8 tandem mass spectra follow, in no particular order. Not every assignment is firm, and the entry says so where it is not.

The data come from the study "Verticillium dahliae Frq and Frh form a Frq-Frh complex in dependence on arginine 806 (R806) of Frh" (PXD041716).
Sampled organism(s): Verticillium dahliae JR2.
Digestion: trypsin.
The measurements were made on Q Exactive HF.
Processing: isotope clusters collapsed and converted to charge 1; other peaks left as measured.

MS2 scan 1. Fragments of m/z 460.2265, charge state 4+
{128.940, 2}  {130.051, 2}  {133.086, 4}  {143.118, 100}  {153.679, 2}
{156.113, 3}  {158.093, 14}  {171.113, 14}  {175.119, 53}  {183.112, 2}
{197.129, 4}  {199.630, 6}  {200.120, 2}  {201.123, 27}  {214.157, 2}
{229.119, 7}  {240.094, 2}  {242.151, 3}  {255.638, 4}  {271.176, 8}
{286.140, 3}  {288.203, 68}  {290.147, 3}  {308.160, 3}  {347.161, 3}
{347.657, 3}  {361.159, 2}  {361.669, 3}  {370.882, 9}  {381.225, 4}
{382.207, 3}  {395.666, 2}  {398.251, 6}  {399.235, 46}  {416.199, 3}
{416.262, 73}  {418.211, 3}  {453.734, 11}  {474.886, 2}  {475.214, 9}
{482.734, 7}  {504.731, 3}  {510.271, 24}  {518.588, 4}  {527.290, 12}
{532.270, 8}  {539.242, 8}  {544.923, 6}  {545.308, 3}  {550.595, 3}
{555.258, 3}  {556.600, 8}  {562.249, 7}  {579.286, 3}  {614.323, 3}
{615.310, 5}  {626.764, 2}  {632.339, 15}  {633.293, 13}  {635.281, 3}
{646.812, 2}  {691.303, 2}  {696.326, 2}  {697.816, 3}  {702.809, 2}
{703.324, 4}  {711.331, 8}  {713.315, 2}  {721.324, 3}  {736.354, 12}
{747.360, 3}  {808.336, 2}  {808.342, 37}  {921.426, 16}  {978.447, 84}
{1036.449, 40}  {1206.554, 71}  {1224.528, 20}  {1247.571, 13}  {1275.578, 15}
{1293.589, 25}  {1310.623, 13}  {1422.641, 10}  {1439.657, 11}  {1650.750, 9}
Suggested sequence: GIDLEALLDLDSEQLR with a calcium ion in place of two protons (+37.947 Da) (unlocalised) 0.90
What each peak is: 175.12 [y1] | 288.20 [y2] | 416.26 [y3] | 545.31 [y4] | 632.34 [y5] | 747.36 [y6] | 1310.62 [y11] | 1439.66 [y12] | 171.11 [b2] | 286.14 [b3] | 978.45 [b9] | 1206.55 [b11] | 1293.59 [b12] | 1422.64 [b13] | 158.09 [y1-NH3] | 271.18 [y2-NH3] | 398.25 [y3-H2O] | 399.24 [y3-NH3] | 200.12 [y3-NH3++] | 527.29 [y4-H2O] | 614.32 [y5-H2O] | 615.31 [y5-NH3] | 308.16 [y5-NH3++] | 646.81 [y11-H2O++] | 711.33 [y12-H2O++] | 1650.75 [y14-NH3] | 1275.58 [b12-H2O] | 143.12 [a2] | 201.12 [internal-ID-CO] | 214.16 [internal-QL-CO] | 229.12 [internal-ID] | 242.15 [internal-QL]

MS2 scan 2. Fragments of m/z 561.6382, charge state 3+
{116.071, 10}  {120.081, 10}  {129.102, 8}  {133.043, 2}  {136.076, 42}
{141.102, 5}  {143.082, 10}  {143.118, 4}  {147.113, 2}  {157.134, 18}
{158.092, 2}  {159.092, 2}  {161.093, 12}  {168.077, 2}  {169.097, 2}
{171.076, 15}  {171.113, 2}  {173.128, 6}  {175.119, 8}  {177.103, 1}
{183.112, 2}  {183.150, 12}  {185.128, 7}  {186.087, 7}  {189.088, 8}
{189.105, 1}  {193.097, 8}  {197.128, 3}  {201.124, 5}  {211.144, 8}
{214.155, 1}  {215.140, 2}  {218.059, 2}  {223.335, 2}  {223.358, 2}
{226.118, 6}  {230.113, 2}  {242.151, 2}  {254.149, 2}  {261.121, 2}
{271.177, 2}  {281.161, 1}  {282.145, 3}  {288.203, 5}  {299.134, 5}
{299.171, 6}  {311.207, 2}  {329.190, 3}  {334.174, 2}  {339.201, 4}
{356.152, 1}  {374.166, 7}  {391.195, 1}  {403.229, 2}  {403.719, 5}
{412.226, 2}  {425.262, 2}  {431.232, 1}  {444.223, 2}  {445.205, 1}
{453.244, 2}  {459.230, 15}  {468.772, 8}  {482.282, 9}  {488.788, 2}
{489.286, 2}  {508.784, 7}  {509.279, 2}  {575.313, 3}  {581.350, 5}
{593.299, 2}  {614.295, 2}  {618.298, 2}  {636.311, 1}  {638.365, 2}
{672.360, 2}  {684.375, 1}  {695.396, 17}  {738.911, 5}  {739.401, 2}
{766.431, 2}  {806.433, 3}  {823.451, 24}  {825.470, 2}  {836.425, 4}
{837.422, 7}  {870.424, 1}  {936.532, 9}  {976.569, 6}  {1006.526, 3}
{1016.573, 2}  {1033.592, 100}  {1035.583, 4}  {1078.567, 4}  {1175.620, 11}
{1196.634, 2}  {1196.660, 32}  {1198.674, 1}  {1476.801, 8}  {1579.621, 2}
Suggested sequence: STQGIYPLQNVH[+57.0215]IR 0.75
What each peak is: 175.12 [y1] | 288.20 [y2] | 482.28 [y3] | 581.35 [y4] | 695.40 [y5] | 823.45 [y6] | 412.23 [y6++] | 936.53 [y7] | 468.77 [y7++] | 1033.59 [y8] | 1196.66 [y9] | 189.09 [b2] | 374.17 [b4] | 158.09 [y1-NH3] | 271.18 [y2-NH3] | 806.43 [y6-NH3] | 403.72 [y6-NH3++] | 1016.57 [y8-NH3] | 508.78 [y8-NH3++] | 739.40 [y12-NH3++] | 171.08 [b2-H2O] | 299.13 [b3-H2O] | 356.15 [b4-H2O] | 161.09 [a2] | 143.12 [internal-GI-CO] | 171.11 [internal-GI] | 183.15 [internal-PL-CO] | 186.09 [internal-QG] | 211.14 [internal-PL] | 214.16 [internal-LQ-CO] | 230.11 [internal-TQ] | 242.15 [internal-LQ] | 261.12 [internal-YP] | 299.17 [internal-QGI] | 334.17 [internal-GIY] | 339.20 [internal-PLQ] | 453.24 [internal-PLQN] | 136.08 [Imm-Y]

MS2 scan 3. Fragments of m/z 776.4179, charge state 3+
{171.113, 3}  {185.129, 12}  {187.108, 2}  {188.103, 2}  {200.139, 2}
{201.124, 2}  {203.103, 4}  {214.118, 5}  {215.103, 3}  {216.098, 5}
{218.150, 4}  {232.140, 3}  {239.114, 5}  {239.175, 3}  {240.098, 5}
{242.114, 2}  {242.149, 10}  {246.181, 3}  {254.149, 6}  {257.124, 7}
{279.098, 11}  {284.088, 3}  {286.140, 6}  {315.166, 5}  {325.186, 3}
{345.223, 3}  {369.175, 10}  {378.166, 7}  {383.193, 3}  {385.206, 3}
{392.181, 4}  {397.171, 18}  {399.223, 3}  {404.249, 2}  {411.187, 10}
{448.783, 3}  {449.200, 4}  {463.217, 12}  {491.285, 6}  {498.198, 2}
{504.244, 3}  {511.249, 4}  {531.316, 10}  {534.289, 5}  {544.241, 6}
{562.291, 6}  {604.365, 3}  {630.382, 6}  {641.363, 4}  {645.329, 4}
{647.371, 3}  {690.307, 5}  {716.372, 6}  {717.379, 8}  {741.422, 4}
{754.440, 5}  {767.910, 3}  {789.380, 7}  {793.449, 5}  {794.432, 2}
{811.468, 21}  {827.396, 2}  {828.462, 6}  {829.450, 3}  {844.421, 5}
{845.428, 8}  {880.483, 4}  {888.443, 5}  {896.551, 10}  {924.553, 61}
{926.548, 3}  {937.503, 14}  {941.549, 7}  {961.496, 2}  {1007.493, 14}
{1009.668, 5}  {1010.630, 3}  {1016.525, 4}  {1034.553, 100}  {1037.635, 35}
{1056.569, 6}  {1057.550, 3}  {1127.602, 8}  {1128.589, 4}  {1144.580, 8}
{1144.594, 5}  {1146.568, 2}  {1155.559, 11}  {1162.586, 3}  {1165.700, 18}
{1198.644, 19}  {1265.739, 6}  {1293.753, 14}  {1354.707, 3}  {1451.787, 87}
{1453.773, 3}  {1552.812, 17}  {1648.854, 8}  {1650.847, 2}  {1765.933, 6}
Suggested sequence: ALYDVVNTPGVAADLSHISSVAK 0.90
What each peak is: 218.15 [y2] | 404.25 [y4] | 491.29 [y5] | 604.37 [y6] | 741.42 [y7] | 828.46 [y8] | 941.55 [y9] | 1056.57 [y10] | 1127.60 [y11] | 1198.64 [y12] | 1354.71 [y14] | 1451.79 [y15] | 1552.81 [y16] | 1765.93 [y18] | 1128.59 [y22++] | 185.13 [b2] | 463.22 [b4] | 562.29 [b5] | 200.14 [y2-H2O] | 201.12 [y2-NH3] | 717.38 [y15-H2O++] | 767.91 [y16-H2O++] | 1648.85 [y17-H2O] | 534.29 [a5] | 242.15 [internal-VAA] | 254.15 [internal-PGV] | 315.17 [internal-VNT] | 325.19 [internal-PGVA] | 378.17 [internal-YDV] | 392.18 [internal-LYD] | 511.25 [internal-PGVAAD]

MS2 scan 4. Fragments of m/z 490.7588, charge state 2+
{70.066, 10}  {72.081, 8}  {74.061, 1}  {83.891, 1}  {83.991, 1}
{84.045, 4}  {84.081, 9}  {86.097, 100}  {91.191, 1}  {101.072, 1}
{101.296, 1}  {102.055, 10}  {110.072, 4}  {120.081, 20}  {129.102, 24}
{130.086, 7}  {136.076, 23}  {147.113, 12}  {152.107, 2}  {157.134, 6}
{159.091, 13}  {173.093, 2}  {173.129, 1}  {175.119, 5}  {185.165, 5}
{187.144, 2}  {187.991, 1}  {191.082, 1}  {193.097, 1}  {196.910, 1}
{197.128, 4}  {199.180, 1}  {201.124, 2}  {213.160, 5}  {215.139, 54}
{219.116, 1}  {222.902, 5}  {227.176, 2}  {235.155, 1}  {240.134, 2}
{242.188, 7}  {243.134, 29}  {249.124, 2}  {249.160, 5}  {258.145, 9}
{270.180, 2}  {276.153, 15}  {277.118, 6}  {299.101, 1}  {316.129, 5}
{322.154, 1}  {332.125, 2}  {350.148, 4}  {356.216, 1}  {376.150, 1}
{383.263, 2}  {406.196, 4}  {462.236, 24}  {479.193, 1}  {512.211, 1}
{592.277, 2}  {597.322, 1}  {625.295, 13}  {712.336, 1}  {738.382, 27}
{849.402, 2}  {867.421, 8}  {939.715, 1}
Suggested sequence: LELYWEK 0.99
What each peak is: 147.11 [y1] | 276.15 [y2] | 462.24 [y3] | 625.30 [y4] | 738.38 [y5] | 867.42 [y6] | 243.13 [b2] | 356.22 [b3] | 129.10 [y1-H2O] | 130.09 [y1-NH3] | 258.15 [y2-H2O] | 849.40 [y6-H2O] | 215.14 [a2] | 316.13 [internal-WE] | 322.15 [internal-YW-CO] | 350.15 [internal-YW] | 406.20 [internal-ELY] | 479.19 [internal-YWE] | 592.28 [internal-ELYW] | 84.05 [Imm-E-H2O] | 84.08 [Imm-K-NH3] | 86.10 [Imm-L/I] | 102.06 [Imm-E] | 136.08 [Imm-Y] | 159.09 [Imm-W]

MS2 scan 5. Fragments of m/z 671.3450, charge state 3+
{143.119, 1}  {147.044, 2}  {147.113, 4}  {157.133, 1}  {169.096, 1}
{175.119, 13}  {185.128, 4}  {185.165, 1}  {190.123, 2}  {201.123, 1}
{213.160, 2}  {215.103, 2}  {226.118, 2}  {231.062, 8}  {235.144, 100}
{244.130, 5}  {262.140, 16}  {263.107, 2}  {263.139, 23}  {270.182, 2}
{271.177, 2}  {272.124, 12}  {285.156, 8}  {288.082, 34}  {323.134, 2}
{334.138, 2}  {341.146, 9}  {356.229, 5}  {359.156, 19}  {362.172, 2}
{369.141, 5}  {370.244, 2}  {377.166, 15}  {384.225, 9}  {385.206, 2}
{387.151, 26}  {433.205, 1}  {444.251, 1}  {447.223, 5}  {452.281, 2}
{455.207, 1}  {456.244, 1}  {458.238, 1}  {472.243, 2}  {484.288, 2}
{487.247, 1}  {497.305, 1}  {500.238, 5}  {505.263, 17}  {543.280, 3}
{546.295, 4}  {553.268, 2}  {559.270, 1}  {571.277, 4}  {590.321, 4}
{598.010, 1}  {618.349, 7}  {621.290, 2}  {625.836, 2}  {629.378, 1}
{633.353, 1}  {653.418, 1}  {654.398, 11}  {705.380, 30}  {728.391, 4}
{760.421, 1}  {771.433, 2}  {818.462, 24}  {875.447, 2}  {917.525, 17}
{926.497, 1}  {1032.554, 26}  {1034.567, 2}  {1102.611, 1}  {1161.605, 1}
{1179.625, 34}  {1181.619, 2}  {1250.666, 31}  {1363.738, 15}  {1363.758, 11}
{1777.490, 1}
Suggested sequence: YVDDGVLAFDVLSIKDDK 0.99
What each peak is: 147.11 [y1] | 262.14 [y2] | 377.17 [y3] | 505.26 [y4] | 618.35 [y5] | 705.38 [y6] | 818.46 [y7] | 917.53 [y8] | 1032.55 [y9] | 1179.63 [y10] | 590.32 [y10++] | 1250.67 [y11] | 625.84 [y11++] | 1363.74 [y12] | 760.42 [y14++] | 875.45 [y16++] | 263.14 [b2] | 244.13 [y2-H2O] | 359.16 [y3-H2O] | 487.25 [y4-H2O] | 1161.61 [y10-H2O] | 235.14 [a2] | 157.13 [internal-LA-CO] | 185.13 [internal-LA] | 185.17 [internal-VL-CO] | 201.12 [internal-LS] | 213.16 [internal-VL] | 215.10 [internal-VD] | 231.06 [internal-DD] | 270.18 [internal-GVL] | 272.12 [internal-DGV] | 288.08 [internal-DDG] | 334.14 [internal-AFD] | 362.17 [internal-FDV] | 385.21 [internal-DGVL] | 387.15 [internal-VDDG] | 433.21 [internal-AFDV] | 447.22 [internal-LAFD] | 472.24 [internal-IKDD]

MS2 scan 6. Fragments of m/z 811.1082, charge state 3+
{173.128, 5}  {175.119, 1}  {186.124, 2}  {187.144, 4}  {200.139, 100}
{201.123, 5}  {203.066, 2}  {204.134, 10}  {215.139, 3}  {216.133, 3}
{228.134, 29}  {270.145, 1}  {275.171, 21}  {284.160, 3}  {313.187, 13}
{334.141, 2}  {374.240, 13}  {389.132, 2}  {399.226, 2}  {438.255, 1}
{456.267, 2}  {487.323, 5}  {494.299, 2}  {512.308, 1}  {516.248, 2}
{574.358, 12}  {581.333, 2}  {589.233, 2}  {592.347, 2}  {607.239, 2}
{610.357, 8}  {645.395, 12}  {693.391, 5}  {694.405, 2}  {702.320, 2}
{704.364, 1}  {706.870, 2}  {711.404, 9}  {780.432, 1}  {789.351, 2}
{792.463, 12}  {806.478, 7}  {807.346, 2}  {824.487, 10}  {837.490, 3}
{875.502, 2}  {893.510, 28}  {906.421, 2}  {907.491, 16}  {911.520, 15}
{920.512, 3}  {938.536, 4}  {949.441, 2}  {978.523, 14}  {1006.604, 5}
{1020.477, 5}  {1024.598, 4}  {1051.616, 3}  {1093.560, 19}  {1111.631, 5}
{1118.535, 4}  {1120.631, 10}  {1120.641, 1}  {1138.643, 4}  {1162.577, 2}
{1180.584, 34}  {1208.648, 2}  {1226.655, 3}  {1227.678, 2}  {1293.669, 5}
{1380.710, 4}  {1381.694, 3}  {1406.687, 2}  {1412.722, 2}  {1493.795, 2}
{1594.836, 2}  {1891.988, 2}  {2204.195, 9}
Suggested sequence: [+57.0215]-GLPSKPTVTLSLSDADFASLVAGK 0.70
What each peak is: 204.13 [y2] | 275.17 [y3] | 374.24 [y4] | 487.32 [y5] | 574.36 [y6] | 645.40 [y7] | 792.46 [y8] | 907.49 [y9] | 978.52 [y10] | 1093.56 [y11] | 1180.58 [y12] | 1293.67 [y13] | 1380.71 [y14] | 1493.80 [y15] | 1594.84 [y16] | 1891.99 [y19] | 2204.20 [y22] | 228.13 [b2] | 837.49 [b8] | 938.54 [b9] | 1051.62 [b10] | 1138.64 [b11] | 186.12 [y2-H2O] | 1162.58 [y12-H2O] | 920.51 [b9-H2O] | 1120.63 [b11-H2O] | 200.14 [a2] | 173.13 [internal-TV-CO] | 187.14 [internal-TL-CO] | 201.12 [internal-TV] | 203.07 [internal-SD] | 215.14 [internal-TL] | 216.13 [internal-SK] | 313.19 [internal-PSK] | 334.14 [internal-ADF] | 389.13 [internal-SDAD] | 399.23 [internal-PTVT] | 512.31 [internal-PTVTL] | 610.36 [internal-PSKPTV]

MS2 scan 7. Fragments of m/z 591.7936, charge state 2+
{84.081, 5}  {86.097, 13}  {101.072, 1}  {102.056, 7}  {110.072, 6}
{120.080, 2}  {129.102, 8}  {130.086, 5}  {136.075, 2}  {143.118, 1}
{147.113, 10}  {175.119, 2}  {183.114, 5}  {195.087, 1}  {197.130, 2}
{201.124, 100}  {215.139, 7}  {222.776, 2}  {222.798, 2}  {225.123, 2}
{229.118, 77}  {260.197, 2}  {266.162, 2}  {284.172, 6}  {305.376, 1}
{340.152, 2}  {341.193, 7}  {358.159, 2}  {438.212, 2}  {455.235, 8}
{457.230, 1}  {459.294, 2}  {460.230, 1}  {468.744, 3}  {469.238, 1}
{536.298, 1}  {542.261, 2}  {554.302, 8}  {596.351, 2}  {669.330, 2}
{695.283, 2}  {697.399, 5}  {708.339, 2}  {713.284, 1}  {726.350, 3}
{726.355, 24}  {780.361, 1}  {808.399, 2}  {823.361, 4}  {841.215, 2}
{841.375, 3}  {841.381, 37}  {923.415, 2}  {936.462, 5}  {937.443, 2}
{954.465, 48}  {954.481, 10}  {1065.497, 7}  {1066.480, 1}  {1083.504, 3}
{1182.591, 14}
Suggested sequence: VELDGDVNGHK 0.99
What each peak is: 147.11 [y1] | 284.17 [y2] | 341.19 [y3] | 455.24 [y4] | 554.30 [y5] | 669.33 [y6] | 726.36 [y7] | 841.38 [y8] | 954.47 [y9] | 1083.50 [y10] | 542.26 [y10++] | 229.12 [b2] | 457.23 [b4] | 129.10 [y1-H2O] | 130.09 [y1-NH3] | 266.16 [y2-H2O] | 438.21 [y4-NH3] | 708.34 [y7-H2O] | 936.46 [y9-H2O] | 937.44 [y9-NH3] | 1065.50 [y10-H2O] | 1066.48 [y10-NH3] | 201.12 [a2] | 195.09 [internal-GH] | 340.15 [internal-ELD-H2O] | 358.16 [internal-ELD] | 84.08 [Imm-K-NH3] | 86.10 [Imm-L/I] | 102.06 [Imm-E] | 110.07 [Imm-H]

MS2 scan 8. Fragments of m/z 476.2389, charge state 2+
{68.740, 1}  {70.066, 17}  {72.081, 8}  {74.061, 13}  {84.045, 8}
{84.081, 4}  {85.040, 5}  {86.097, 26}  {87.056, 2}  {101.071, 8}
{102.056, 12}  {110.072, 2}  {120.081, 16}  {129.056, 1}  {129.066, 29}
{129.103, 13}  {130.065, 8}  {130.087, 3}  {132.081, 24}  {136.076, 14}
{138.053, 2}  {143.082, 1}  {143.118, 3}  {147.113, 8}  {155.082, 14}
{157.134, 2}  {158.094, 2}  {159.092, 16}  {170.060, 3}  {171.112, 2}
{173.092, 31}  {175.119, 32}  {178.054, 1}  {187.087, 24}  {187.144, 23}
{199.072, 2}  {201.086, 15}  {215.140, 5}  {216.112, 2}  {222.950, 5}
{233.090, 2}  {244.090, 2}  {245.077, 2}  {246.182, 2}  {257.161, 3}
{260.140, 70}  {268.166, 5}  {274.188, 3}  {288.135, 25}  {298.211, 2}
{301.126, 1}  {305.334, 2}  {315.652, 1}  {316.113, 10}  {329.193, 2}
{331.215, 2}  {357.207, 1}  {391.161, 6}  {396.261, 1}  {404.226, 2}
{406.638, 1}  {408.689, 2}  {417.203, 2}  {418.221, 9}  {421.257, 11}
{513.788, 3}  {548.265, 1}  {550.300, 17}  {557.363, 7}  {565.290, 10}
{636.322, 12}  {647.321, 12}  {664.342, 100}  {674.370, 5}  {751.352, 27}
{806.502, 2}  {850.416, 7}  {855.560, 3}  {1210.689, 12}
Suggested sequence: TWNEFVR 0.99
What each peak is: 175.12 [y1] | 274.19 [y2] | 421.26 [y3] | 550.30 [y4] | 664.34 [y5] | 850.42 [y6] | 288.14 [b2] | 158.09 [y1-NH3] | 257.16 [y2-NH3] | 404.23 [y3-NH3] | 647.32 [y5-NH3] | 417.20 [y6-NH3++] | 74.06 [a1] | 260.14 [a2] | 391.16 [internal-NEF] | 72.08 [Imm-V] | 84.05 [Imm-E-H2O] | 87.06 [Imm-N] | 102.06 [Imm-E] | 120.08 [Imm-F] | 159.09 [Imm-W]